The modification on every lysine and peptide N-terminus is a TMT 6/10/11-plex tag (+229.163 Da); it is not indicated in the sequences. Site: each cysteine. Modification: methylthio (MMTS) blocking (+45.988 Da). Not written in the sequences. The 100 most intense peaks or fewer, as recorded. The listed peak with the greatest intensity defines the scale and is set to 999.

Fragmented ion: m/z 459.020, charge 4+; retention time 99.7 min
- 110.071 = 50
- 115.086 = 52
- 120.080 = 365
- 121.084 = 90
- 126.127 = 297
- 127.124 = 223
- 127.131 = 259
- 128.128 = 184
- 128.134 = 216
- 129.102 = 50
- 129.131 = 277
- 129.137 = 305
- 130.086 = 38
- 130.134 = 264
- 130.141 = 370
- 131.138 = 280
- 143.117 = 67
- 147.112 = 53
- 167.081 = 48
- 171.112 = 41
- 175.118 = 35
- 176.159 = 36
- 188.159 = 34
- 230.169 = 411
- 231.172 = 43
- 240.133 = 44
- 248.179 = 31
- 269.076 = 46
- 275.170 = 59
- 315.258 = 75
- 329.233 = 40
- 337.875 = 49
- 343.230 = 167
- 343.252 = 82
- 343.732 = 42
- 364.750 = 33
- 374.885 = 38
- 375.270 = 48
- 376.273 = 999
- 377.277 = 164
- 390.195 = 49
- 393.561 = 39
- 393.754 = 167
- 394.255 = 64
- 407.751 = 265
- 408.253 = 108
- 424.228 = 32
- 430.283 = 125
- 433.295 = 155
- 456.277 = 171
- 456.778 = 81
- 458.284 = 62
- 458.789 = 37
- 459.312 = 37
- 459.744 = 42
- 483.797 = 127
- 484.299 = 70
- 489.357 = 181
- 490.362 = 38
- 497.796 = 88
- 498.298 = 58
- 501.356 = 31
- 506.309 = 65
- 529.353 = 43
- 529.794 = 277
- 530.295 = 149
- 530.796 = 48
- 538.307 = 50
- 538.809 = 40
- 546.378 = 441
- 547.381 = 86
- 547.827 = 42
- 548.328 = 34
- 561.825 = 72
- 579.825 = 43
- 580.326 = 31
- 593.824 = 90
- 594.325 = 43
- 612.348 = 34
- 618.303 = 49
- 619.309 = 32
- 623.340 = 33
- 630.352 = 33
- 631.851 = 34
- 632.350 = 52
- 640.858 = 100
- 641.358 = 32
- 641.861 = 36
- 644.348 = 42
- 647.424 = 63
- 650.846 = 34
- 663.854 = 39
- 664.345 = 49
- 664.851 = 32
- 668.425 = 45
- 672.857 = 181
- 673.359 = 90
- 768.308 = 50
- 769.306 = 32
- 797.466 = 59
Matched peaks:
376.273	y1 +K
489.357	y2 +I
546.378	y3 +G
647.424	y4 +T
343.252	b1 +I
430.283	b2 +S
529.353	b3 +V
343.230	b4²⁺ +R
407.751	b5²⁺ +E
456.277	b6²⁺ +P
529.794	b7²⁺ +M(ox)
593.824	b8²⁺ +Q
644.348	b9²⁺ +T
672.857	b10²⁺ +G
668.425	b4-NH3
797.466	b5-NH3
663.854	b10-H2O²⁺
664.345	b10-NH3²⁺
315.258	a1
501.356	a3
143.117	int(GI-CO)
171.112	int(GI)
230.169	whole tag
126.127	tag reporter
127.124	tag reporter
127.131	tag reporter
128.128	tag reporter
128.134	tag reporter
129.131	tag reporter
129.137	tag reporter
130.134	tag reporter
130.141	tag reporter
131.138	tag reporter
231.172	whole tag 13C
343.732	b4²⁺ 13C
377.277	y1 13C
408.253	b5²⁺ 13C
456.778	b6²⁺ 13C
490.362	y2 13C
530.295	b7²⁺ 13C
530.796	b7²⁺ 13C2
547.381	y3 13C
594.325	b8²⁺ 13C
664.851	b10-NH3²⁺ 13C
673.359	b10²⁺ 13C
Leading candidate: ISVREPM(ox)QTGIK
Confidence: very high
Formula: C74[13C]8H143N19[15N]2O23S | Share of listed intensity explained: 70% | Bonds covered: 11 of 11 | Order not fixed by the main ion series: none

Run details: Species in the dataset: Mus musculus and Rattus norvegicus. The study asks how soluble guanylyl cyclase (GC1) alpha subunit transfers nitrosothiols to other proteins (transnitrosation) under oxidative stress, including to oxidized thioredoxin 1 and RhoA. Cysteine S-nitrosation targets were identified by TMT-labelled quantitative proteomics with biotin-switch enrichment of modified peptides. The enzyme used for digestion was trypsin. Spectra were acquired on Q Exactive HF.